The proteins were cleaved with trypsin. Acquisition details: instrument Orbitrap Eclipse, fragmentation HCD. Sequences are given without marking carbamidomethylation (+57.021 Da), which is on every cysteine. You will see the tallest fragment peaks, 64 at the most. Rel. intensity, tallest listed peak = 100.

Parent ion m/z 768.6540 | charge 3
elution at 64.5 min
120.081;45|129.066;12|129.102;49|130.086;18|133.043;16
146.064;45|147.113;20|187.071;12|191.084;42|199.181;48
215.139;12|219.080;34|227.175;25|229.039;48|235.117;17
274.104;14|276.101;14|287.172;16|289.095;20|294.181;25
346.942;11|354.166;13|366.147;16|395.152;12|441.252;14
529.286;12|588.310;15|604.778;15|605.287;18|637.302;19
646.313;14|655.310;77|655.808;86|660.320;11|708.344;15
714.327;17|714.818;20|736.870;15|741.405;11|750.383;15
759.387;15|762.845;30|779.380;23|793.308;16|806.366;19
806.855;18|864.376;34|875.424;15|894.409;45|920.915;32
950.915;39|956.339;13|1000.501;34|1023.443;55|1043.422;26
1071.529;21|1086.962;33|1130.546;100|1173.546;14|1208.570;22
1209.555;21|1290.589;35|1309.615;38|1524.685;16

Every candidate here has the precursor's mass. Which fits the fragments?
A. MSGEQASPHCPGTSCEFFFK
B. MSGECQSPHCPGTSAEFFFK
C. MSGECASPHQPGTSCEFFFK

The answer is B, MSGECQSPHCPGTSAEFFFK. Tally of matched b and y ions: 7 for A, 14 for B and 7 for C.

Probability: 99%
Ion assignments:
1130.546: y10
129.102: y1-H2O
120.081: imm(F)
191.084: a2
1290.589: y11
219.080: b2
1086.962: y19^2
762.845: y13^2
294.181: y2
147.113: y1
806.366: y14^2
130.086: y1-NH3
714.327: y12^2
133.043: imm(C(cam))
1524.685: y13
875.424: y7
588.310: y4
441.252: y3
274.104: int(SGE)
276.101: b3
395.152: int(PHC)